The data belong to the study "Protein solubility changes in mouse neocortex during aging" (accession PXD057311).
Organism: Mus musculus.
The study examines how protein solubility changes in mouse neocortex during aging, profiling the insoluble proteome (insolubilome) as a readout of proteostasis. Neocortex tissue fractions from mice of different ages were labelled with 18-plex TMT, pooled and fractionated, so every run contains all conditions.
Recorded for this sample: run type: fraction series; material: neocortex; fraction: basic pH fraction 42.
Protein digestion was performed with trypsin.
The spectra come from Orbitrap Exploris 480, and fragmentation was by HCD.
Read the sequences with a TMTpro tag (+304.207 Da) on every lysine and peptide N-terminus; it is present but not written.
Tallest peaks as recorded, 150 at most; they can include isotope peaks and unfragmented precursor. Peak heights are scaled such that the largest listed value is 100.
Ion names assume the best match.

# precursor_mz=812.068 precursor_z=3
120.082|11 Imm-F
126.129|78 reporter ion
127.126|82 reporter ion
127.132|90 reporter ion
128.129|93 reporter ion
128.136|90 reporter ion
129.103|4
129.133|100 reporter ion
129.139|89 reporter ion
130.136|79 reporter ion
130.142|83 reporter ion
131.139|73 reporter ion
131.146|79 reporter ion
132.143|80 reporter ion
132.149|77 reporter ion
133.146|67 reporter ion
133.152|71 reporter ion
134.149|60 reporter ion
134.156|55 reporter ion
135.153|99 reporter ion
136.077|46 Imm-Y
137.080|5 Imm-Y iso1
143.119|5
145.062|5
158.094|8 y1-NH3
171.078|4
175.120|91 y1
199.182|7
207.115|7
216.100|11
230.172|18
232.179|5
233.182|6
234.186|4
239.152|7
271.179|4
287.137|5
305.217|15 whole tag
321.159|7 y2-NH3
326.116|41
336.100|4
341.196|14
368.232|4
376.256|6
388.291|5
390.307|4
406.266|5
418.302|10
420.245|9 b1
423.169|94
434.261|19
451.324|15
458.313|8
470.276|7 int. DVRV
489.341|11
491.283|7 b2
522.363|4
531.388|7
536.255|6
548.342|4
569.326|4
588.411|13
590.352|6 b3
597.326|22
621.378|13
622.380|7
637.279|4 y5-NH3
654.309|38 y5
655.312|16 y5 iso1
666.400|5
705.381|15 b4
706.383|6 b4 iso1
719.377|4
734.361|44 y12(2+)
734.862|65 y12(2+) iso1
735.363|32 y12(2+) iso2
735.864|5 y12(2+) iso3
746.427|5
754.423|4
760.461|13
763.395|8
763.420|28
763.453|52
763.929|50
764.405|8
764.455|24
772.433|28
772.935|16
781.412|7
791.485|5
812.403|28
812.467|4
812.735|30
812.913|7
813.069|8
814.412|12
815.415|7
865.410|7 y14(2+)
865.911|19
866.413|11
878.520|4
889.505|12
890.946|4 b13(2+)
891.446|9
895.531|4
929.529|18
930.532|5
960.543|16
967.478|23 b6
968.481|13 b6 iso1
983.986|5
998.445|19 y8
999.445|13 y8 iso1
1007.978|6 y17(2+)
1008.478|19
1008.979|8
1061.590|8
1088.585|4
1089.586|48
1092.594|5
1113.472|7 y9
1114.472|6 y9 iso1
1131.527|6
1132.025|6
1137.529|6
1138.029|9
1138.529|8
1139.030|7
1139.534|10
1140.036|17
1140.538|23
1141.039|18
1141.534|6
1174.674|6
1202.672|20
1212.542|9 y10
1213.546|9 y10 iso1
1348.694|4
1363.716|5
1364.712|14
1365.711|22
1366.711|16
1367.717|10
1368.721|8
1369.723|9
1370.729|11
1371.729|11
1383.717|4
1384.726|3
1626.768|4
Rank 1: DAVDFDVRVDTQDQGMYR (0.99)
Matched intensity: 62%
Bond coverage: 10 of 17
Protein match: Brefeldin A-inhibited guanine nucleotide-exchange protein 1 (Arfgef1, G3X9K3)
Observed mass: 2433.182 Da